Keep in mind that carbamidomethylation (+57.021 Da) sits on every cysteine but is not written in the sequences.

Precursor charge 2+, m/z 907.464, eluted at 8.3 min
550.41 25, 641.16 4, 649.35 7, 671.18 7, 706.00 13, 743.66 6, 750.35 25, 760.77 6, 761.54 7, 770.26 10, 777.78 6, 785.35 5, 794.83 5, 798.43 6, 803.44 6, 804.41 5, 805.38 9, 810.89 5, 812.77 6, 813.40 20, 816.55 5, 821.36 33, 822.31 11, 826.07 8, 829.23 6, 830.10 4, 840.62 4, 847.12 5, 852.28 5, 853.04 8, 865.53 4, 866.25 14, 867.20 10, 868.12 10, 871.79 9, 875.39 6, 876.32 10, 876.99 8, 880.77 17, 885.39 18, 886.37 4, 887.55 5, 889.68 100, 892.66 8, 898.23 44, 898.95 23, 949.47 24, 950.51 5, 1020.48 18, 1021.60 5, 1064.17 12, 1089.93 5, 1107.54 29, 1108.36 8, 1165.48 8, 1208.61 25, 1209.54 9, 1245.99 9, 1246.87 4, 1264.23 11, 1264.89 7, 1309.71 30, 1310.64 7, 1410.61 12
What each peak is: y5 at 550.41, y6 at 649.35, y7 at 750.35, y8 at 821.36, y9 at 949.47, y10 at 1020.48, y11 at 1107.54, y12 at 1208.61, y13 at 1309.71, y14 at 1410.61, y14(2+) at 706.00, y16(2+) at 813.40, b12 at 1165.48, y8-18 at 803.44, prec-18(2+) at 898.23, y8 isotope at 822.31, y9 isotope at 950.51, y10 isotope at 1021.60, y11 isotope at 1108.36, y12 isotope at 1209.54, y13 isotope at 1310.64
Likeliest peptide: STSQTTTSAKATVSSTQK
Conf.: 0.99
Alternative assignments: none close
Theoretical neutral mass: 1812.9065 Da; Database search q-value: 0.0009

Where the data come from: Material from Lactiplantibacillus plantarum WCFS1 was analysed. Recorded for this sample: strain: WCFS1; material: culture supernatant proteins; medium: chemically defined medium; extract: TCA precipitation, SDS-PAGE gel slices; genotype: lgt deletion mutant; fraction: gel slice 5. The peptides come from proteins digested with trypsin. Note that the data were acquired on LTQ Orbitrap with CID fragmentation. The fragment scans are low resolution (about ±0.5 m/z).